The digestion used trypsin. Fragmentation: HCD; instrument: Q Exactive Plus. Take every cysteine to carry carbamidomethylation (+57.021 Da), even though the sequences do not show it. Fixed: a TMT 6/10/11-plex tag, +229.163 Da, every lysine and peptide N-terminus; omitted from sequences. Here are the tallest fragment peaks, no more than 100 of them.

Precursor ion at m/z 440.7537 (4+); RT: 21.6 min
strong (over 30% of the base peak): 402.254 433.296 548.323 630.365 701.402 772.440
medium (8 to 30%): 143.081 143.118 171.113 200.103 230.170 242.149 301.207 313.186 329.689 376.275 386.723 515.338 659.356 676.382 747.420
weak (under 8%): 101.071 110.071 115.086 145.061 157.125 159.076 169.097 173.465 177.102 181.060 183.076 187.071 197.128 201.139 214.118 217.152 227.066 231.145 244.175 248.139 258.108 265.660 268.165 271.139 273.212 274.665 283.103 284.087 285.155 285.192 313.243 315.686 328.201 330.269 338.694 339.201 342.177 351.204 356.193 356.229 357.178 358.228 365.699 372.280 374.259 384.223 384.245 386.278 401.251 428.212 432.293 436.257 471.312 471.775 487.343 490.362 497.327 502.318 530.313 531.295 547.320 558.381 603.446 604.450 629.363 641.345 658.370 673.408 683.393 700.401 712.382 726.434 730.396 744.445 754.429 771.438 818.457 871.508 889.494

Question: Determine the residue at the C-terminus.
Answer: Lysine, K.

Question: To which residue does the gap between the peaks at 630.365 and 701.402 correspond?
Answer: The residue matching the gap of 71.037 is alanine (A), residue mass 71.037.

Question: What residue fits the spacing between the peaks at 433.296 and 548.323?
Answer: The residue mass of asparagine (N) with deamidation is 115.027, which matches the gap of 115.027.

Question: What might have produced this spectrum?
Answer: ATLDAAVAAAQN[+0.9840]GK
Estimated probability: 99%

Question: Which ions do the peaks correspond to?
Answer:
376.28  y1
433.30  y2
217.15  y2^2+
548.32  y3
274.67  y3^2+
676.38  y4
338.69  y4^2+
747.42  y5
818.46  y6
889.49  y7
730.40  y13^2+
301.21  b1
402.25  b2
515.34  b3
630.37  b4
701.40  b5
772.44  b6
871.51  b7
530.31  y3-H2O
531.30  y3-NH3
658.37  y4-H2O
659.36  y4-NH3
365.70  y5-NH3^2+
384.25  b2-H2O
497.33  b3-H2O
683.39  b5-H2O
754.43  b6-H2O
273.21  a1
374.26  a2
487.34  a3
673.41  a5
744.45  a6
115.09  int. AA-CO
143.08  int. AA
143.12  int. AV-CO
159.08  int. DA-CO
171.11  int. AV
187.07  int. DA
200.10  int. AQ
214.12  int. AAA
242.15  int. AAV
258.11  int. DAA
271.14  int. AAQ
313.19  int. AAVA
342.18  int. AAAQ
357.18  int. DAAV
101.07  immonium Q
230.17  intact tag

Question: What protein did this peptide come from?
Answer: Phosphoglycerate kinase (CTHT_0037370, G0S7X8, Chaetomium thermophilum), residues 354 to 367.

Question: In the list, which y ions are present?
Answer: y1, y2, y3, y4, y5, y6, y7 and y13.